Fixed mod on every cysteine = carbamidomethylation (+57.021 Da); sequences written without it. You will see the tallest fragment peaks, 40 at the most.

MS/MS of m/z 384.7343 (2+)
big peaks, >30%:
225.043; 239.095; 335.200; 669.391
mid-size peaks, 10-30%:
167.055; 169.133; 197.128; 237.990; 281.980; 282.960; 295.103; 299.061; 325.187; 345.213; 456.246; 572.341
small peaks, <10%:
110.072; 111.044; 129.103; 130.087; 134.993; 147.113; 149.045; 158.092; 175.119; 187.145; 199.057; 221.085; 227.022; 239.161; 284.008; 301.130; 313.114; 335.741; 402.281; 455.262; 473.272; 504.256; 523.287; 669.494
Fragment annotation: 147.113 y1 +K, 345.213 y3 +PT, 473.272 y4 +Q, 572.341 y5 +V, 669.391 y6 +P, 335.200 y6++, 197.128 b2 +VP, 129.103 y1-H2O, 130.087 y1-NH3, 455.262 y4-H2O, 456.246 y4-NH3, 169.133 a2, 325.187 internal-PVQ, 523.287 internal-PVQPT
Peptide call: VPVQPTK - 0.99
Mods: none
Elemental formula: C35H61N9O10
Theoretical neutral mass: 767.4541 Da
Error: -0.1 ppm
Explained intensity: 54%
Backbone bonds with an ion: 5 of 6
Species: Homo sapiens
Precursor neutral mass: 767.454 Da
Order not fixed by the main ion series: P5-T6

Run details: This one is from Homo sapiens. Proteins were cut into peptides with trypsin. Ions fragmented via HCD.